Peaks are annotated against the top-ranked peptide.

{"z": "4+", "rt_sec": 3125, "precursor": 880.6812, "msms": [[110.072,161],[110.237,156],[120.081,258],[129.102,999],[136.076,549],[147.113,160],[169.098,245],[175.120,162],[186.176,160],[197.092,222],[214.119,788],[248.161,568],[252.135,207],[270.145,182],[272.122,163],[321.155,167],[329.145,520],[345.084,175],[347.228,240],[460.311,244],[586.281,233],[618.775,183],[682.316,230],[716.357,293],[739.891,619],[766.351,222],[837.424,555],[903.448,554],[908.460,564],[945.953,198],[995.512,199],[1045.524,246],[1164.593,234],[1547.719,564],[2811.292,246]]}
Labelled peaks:
129.102 y1-18
214.119 b2
248.161 y2
908.460 y8
837.424 y7
329.145 b3
120.081 imm F
1045.524 y20^2
169.098 internal PA
460.311 y4
347.228 y3
586.281 b6
682.316 b7-18
197.092 b2-17
252.135 internal PAT-18
270.145 internal PAT
272.122 internal SPS
147.113 y1
Candidate: VNDASVNTDPATSASTVDVKPSPSAAEADFDIVTK
Conf.: probable
Molecular formula: C149H239N39O59
Theoretical neutral mass: 3518.6900 Da
Error: +1.6 ppm
Cleavages seen: 10 of 34
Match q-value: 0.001
Precursor neutral mass: 3518.696 Da
Residues whose order the peaks leave open: V1-N2, A4-V6, N7-S15, T16-E27, D29-D31

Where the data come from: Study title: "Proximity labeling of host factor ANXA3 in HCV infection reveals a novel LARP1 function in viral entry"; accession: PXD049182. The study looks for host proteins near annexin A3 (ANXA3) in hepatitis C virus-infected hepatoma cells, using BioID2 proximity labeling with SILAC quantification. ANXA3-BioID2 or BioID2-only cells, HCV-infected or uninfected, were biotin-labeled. Sample details: organism: Homo sapiens; hepatitis C virus; strain: Huh7.5; material: cell lysate streptavidin pull-down; extract: biotinylated proteins, streptavidin enrichment, in-gel trypsin digest. Enzyme: trypsin. These are HCD spectra acquired on Q Exactive.